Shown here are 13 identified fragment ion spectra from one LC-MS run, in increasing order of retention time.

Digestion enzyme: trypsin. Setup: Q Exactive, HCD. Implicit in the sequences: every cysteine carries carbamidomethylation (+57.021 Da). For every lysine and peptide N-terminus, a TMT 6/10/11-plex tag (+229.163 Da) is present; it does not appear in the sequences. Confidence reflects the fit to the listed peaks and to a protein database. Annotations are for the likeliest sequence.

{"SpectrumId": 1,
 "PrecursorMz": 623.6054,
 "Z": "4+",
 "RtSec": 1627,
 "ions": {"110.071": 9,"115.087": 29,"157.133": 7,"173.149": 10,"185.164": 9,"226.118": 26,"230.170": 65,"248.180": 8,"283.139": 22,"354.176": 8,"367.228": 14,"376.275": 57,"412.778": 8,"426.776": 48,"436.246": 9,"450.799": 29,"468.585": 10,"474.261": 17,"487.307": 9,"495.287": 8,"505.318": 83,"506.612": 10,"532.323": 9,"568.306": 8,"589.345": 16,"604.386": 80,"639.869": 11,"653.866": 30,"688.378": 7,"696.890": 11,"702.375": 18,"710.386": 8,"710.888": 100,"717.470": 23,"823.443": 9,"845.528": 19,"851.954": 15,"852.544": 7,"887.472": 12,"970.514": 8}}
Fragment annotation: y1 = 376.275, y2 = 505.318, y3 = 604.386, y4 = 717.470, y6 = 845.528, b1 = 367.228, b2 = 495.287, b3 = 852.544, b3 2+ = 426.776, b5 2+ = 532.323, b6 2+ = 589.345, b7 2+ = 653.866, b7 3+ = 436.246, b8 2+ = 710.888, b8 3+ = 474.261, b9 3+ = 506.612, b10 2+ = 823.443, b11 2+ = 851.954, b11 3+ = 568.306, b12 2+ = 887.472, y2-H2O = 487.307, b8-NH3 2+ = 702.375, int(PQ) = 226.118, int(PQG) = 283.139, int(PQGA) = 354.176, imm H = 110.071, tag ion = 230.170
Peptide call: HQKPNNENPQGAIVEK with an M+1 precursor
Est. probability: 99%
Matched intensity: 83%; Neutral mass: 2490.392 Da (M+1 peak); Order taken from the database: P4-N5

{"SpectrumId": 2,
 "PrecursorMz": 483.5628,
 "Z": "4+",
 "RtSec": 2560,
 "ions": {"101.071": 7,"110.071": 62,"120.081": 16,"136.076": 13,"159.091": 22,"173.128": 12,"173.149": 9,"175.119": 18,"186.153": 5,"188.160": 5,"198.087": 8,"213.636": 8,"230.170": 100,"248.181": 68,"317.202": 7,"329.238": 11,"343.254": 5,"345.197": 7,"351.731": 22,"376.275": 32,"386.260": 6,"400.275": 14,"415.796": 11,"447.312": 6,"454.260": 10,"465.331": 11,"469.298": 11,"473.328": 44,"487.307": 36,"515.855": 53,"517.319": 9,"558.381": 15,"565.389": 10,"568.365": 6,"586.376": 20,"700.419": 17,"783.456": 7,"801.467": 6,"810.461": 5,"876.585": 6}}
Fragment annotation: y1 = 376.275, y2 = 473.328, y3 2+ = 415.796, y4 2+ = 465.331, y5 2+ = 515.855, y6 2+ = 565.389, b1 = 329.238, b2 = 400.275, b3 = 487.307, b4 = 586.376, b5 = 700.419, b6 = 801.467, b3-H2O = 469.298, b4-H2O = 568.365, b6-H2O = 783.456, a4 = 558.381, tag ion = 230.170
Peptide call: VASVNTVTVKPK with an M+1 precursor
Est. probability: 99%
Matched intensity: 54%; Neutral mass: 1930.222 Da (M+1 peak); Order taken from the database: none

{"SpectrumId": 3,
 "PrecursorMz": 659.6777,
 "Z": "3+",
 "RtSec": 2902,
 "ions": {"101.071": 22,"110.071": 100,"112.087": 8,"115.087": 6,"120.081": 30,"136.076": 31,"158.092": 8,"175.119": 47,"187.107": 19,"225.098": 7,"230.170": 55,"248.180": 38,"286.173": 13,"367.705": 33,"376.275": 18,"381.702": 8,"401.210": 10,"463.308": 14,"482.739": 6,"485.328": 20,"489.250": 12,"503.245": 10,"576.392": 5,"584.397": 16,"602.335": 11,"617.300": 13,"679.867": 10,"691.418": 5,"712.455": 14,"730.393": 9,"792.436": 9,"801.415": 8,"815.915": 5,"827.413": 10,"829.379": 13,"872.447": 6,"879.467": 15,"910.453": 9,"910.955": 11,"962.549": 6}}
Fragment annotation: y1 = 175.119, y5 = 617.300, y7 = 829.379, y14 2+ = 815.915, b3 = 489.250, b4 = 602.335, b5 = 730.393, b10 2+ = 679.867, y1-NH3 = 158.092, imm Q = 101.071, imm R-NH3 = 112.087, imm F = 120.081, tag ion = 230.170
Peptide call: DGSIQLFRPDQNAER with an M+2 precursor
Est. probability: 99%
Matched intensity: 35%; Neutral mass: 1976.011 Da (M+2 peak); Order taken from the database: G2-S3, L6-R8, P9-D10, Q11-E14

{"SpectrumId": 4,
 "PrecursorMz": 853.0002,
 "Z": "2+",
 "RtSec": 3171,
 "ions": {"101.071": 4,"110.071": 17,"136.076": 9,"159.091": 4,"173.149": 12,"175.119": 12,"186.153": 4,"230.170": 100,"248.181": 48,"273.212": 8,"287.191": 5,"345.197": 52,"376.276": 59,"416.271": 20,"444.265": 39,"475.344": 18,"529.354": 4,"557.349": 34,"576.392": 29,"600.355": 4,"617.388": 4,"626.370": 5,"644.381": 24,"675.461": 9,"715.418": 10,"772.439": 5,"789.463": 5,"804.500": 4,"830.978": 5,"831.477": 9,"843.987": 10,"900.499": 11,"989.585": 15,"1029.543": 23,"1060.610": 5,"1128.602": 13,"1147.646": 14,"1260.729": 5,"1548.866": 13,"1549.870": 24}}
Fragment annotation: y1 = 376.276, y2 = 475.344, y3 = 576.392, y4 = 675.461, y5 = 804.500, y7 = 989.585, y8 = 1060.610, y9 = 1147.646, y10 = 1260.729, b1 = 345.197, b2 = 444.265, b3 = 557.349, b4 = 644.381, b5 = 715.418, b6 = 772.439, b7 = 900.499, b8 = 1029.543, b9 = 1128.602, b4-H2O = 626.370, a2 = 416.271, a3 = 529.354, precursor-NH3 2+ = 843.987, imm Q = 101.071, tag ion = 230.170
Peptide call: DVLSAGQEVTVK with an M+1 precursor
Est. probability: 99%
Matched intensity: 74%; Neutral mass: 1703.986 Da (M+1 peak); Order taken from the database: none

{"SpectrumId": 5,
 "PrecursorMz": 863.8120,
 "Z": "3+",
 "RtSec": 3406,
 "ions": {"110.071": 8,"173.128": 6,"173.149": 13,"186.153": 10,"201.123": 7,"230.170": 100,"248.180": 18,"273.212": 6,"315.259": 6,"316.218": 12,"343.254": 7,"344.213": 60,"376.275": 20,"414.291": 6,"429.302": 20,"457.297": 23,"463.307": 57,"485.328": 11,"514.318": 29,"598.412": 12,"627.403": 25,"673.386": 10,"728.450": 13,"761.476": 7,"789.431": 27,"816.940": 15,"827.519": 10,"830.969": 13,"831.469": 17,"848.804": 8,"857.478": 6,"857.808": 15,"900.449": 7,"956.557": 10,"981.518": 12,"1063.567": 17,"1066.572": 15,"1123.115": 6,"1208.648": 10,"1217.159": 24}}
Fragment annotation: y1 = 376.275, y2 = 463.307, y5 = 789.431, y10 2+ = 673.386, y13 2+ = 816.940, y16 2+ = 981.518, y18 2+ = 1066.572, y19 2+ = 1123.115, b1 = 344.213, b2 = 457.297, b3 = 514.318, b4 = 627.403, b5 = 728.450, b6 = 827.519, b7 = 956.557, b18 2+ = 1063.567, a1 = 316.218, a2 = 429.302, precursor-H2O 3+ = 857.478, precursor-NH3 3+ = 857.808, int(TV-CO) = 173.128, int(TV) = 201.123, tag ion = 230.170
Peptide call: NIGITVEGTEVTVTRPNDSK with an M+1 precursor
Est. probability: 99%
Matched intensity: 74%; Neutral mass: 2588.414 Da (M+1 peak); Order taken from the database: G8-E10, V11-R15, P16-D18

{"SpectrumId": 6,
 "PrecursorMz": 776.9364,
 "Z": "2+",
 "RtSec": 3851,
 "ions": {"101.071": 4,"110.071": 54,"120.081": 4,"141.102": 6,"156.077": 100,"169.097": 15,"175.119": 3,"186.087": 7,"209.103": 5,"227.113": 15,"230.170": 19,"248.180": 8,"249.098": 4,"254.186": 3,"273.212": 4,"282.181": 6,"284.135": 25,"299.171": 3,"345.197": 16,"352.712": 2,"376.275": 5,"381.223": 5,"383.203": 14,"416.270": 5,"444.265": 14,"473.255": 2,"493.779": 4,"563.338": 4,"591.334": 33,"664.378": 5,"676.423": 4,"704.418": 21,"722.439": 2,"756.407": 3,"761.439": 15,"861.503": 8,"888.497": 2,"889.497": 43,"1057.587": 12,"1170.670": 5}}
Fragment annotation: y1 = 156.077, y2 = 227.113, y3 = 284.135, y4 = 383.203, y7 = 664.378, b1 = 345.197, b2 = 444.265, b3 = 591.334, b4 = 704.418, b5 = 761.439, b6 = 889.497, b8 = 1057.587, b9 = 1170.670, y2-H2O = 209.103, a2 = 416.270, a3 = 563.338, a4 = 676.423, a6 = 861.503, int(PA-CO) = 141.102, int(PA) = 169.097, int(GQ) = 186.087, int(PAI) = 282.181, int(IGQ) = 299.171, imm Q = 101.071, imm H = 110.071, imm F = 120.081, tag ion = 230.170
Peptide call: DVFIGQPAIVGAH
Est. probability: 99%
Matched intensity: 91%; Neutral mass: 1551.858 Da; Order taken from the database: P7-A8

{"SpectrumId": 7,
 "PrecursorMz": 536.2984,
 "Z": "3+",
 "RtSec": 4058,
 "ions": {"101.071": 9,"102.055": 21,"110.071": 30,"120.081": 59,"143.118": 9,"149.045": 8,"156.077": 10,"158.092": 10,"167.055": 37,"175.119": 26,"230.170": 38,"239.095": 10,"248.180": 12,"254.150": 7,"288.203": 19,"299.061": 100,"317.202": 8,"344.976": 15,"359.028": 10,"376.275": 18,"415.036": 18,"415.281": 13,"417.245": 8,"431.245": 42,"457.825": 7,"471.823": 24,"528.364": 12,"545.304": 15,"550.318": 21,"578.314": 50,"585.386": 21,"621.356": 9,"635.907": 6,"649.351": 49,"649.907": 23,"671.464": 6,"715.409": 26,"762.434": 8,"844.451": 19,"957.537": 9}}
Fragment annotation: y1 = 175.119, y2 = 288.203, y3 = 417.245, y4 = 545.304, y6 = 715.409, y7 = 844.451, y8 = 957.537, b1 = 317.202, b2 = 431.245, b3 = 578.314, b4 = 649.351, b5 = 762.434, y1-NH3 = 158.092, a3 = 550.318, a4 = 621.356, imm Q = 101.071, imm E = 102.055, imm F = 120.081, tag ion = 230.170
Peptide call: SNFAIEGIQELR with an M+1 precursor
Est. probability: 99%
Matched intensity: 53%; Neutral mass: 1605.873 Da (M+1 peak); Order taken from the database: G7-I8

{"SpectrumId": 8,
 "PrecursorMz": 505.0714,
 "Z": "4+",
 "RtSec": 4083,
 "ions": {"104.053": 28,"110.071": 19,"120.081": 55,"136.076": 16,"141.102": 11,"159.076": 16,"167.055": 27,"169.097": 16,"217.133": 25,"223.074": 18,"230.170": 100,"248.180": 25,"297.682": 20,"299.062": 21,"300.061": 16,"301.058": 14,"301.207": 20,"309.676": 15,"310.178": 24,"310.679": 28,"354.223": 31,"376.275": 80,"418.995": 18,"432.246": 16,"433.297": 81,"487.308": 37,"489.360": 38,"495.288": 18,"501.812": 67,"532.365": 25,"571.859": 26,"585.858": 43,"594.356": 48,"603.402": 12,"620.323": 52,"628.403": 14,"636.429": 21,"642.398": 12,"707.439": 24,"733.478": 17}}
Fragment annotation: y1 = 376.275, y2 = 489.360, y3 = 636.429, y4 = 733.478, b1 = 301.207, b2 = 432.246, b5 2+ = 501.812, b7 2+ = 585.858, b8 2+ = 642.398, imm M = 104.053, imm F = 120.081, tag ion = 230.170
Peptide call: AMVNKPALPFLK with an M+1 precursor
Est. probability: 99%
Matched intensity: 42%; Neutral mass: 2016.256 Da (M+1 peak); Order taken from the database: V3-K5, P6-A7

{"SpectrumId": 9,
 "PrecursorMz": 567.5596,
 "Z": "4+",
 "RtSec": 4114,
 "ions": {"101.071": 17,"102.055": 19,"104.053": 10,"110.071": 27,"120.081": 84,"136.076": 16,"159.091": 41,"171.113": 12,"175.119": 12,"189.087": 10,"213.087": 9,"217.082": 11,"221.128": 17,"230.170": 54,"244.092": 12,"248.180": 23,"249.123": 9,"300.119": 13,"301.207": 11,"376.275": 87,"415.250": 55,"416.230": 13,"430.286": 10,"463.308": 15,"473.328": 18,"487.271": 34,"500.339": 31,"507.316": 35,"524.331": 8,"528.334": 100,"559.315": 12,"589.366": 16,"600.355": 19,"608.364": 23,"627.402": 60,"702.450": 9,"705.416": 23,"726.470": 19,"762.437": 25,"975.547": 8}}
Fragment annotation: y1 = 376.275, y2 = 507.316, y3 = 608.364, y4 = 705.416, y5 = 762.437, b1 = 301.207, b2 = 415.250, b3 = 528.334, b4 = 627.402, b5 = 726.470, a3 = 500.339, int(SE-CO) = 189.087, int(SE) = 217.082, int(TF-CO) = 221.128, int(NE) = 244.092, int(TF) = 249.123, imm E = 102.055, imm M = 104.053, imm F = 120.081, tag ion = 230.170
Peptide call: ANLVVSETFANEGPTMK with an M+1 precursor
Est. probability: 98%
Matched intensity: 68%; Neutral mass: 2266.209 Da (M+1 peak); Order taken from the database: S6-E12

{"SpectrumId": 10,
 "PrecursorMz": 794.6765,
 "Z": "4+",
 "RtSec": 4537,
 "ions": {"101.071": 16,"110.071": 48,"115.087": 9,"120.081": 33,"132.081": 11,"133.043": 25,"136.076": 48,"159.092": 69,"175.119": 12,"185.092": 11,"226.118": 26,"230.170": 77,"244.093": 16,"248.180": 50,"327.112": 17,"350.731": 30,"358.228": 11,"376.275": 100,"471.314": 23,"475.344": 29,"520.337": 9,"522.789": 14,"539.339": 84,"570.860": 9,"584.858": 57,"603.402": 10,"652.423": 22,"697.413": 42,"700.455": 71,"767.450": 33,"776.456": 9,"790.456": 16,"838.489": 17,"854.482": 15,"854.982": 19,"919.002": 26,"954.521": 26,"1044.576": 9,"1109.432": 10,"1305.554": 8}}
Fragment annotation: y1 = 376.275, y2 = 539.339, y3 = 652.423, y4 = 767.450, y5 = 838.489, b2 = 358.228, b3 = 471.314, b6 2+ = 520.337, b7 2+ = 584.858, b9 2+ = 697.413, b10 2+ = 790.456, b11 2+ = 854.482, b12 2+ = 919.002, b13 2+ = 954.521, int(PQ) = 226.118, int(DQ) = 244.093, imm Q = 101.071, imm Y = 136.076, imm W = 159.092, tag ion = 230.170, b11 2+ iso1 = 854.982
Peptide call: AGLPNKEPQWQEAWDQADIYK with an M+1 precursor
Est. probability: 98%
Matched intensity: 64%; Neutral mass: 3174.677 Da (M+1 peak); Order taken from the database: A1-G2, P4-K6, P8-Q9, W14-Q16

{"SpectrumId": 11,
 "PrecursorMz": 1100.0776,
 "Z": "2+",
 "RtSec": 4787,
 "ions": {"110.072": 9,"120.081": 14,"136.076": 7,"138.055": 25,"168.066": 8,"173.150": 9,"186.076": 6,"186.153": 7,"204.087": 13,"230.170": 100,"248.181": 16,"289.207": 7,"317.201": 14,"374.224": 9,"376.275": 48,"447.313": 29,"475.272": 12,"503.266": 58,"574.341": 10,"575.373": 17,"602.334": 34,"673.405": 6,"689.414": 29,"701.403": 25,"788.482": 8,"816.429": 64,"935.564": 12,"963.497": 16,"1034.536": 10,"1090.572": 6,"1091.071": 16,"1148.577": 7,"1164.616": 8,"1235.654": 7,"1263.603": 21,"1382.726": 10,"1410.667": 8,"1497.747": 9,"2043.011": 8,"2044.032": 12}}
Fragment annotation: y1 = 376.275, y2 = 447.313, y3 = 575.373, y4 = 689.414, y5 = 788.482, y8 = 1164.616, y9 = 1235.654, y10 = 1382.726, y11 = 1497.747, b1 = 317.201, b2 = 374.224, b3 = 503.266, b4 = 602.334, b5 = 701.403, b6 = 816.429, b7 = 963.497, b8 = 1034.536, b9 = 1148.577, b10 = 1263.603, b11 = 1410.667, a1 = 289.207, a3 = 475.272, a4 = 574.341, a5 = 673.405, precursor-H2O 2+ = 1090.572, precursor-NH3 2+ = 1091.071, imm F = 120.081, tag ion = 230.170
Peptide call: SGEVVDFANDFVNQAK with an M+1 precursor
Est. probability: 99%
Matched intensity: 82%; Neutral mass: 2198.141 Da (M+1 peak); Order taken from the database: none

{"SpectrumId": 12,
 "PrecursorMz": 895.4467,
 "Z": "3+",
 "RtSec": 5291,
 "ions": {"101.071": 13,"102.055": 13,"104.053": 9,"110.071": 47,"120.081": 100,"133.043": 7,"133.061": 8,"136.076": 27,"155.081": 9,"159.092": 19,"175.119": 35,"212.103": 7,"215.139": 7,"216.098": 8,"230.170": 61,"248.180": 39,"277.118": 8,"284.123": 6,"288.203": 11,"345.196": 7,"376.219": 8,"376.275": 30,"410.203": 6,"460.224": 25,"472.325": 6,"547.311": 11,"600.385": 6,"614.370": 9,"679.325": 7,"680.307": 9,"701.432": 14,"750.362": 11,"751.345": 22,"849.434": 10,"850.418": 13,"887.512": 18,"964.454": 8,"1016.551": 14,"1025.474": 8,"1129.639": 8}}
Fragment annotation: y1 = 175.119, y2 = 288.203, y4 = 472.325, y5 = 600.385, y6 = 701.432, y7 = 887.512, y8 = 1016.551, y9 = 1129.639, b1 = 345.196, b2 = 460.224, b4 = 680.307, b5 = 751.345, b6 = 850.418, b8 = 964.454, int(NT) = 216.098, imm Q = 101.071, imm E = 102.055, imm F = 120.081, imm Y = 136.076, imm W = 159.092, tag ion = 230.170
Peptide call: DN[Deamidated]GYAVGGFNTNNLEWTQAILR with an M+1 precursor
Est. probability: 90%
Matched intensity: 64%; Neutral mass: 2683.318 Da (M+1 peak); Order taken from the database: G3-Y4, F9-N13, A19-I20

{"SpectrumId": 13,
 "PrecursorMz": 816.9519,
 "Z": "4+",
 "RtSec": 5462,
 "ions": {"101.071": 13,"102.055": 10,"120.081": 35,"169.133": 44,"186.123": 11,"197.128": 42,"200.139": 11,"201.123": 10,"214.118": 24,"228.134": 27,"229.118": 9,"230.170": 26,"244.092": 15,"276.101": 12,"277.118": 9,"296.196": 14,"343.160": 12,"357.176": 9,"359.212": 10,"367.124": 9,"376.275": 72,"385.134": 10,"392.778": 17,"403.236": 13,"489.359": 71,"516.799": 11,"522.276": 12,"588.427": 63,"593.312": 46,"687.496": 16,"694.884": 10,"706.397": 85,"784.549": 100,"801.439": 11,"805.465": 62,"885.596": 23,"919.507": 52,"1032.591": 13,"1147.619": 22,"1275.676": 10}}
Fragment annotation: y1 = 376.275, y2 = 489.359, y3 = 588.427, y4 = 687.496, y5 = 784.549, y5 2+ = 392.778, y6 = 885.596, b1 = 359.212, b2 = 522.276, b3 = 593.312, b4 = 706.397, b5 = 805.465, b6 = 919.507, b7 = 1032.591, b8 = 1147.619, b9 = 1275.676, int(PV-CO) = 169.133, int(VN-CO) = 186.123, int(PV) = 197.128, int(NL-CO) = 200.139, int(VT) = 201.123, int(VN) = 214.118, int(NL) = 228.134, int(LD) = 229.118, int(DQ) = 244.092, int(FE) = 277.118, int(PVV) = 296.196, int(NLD) = 343.160, int(LDQ) = 357.176, imm Q = 101.071, imm E = 102.055, imm F = 120.081, tag ion = 230.170
Peptide call: EYALVNLDQLNVFEDGTEVTPVVLK with an M+1 precursor
Est. probability: 98%
Matched intensity: 93%; Neutral mass: 3263.778 Da (M+1 peak); Order taken from the database: L10-V19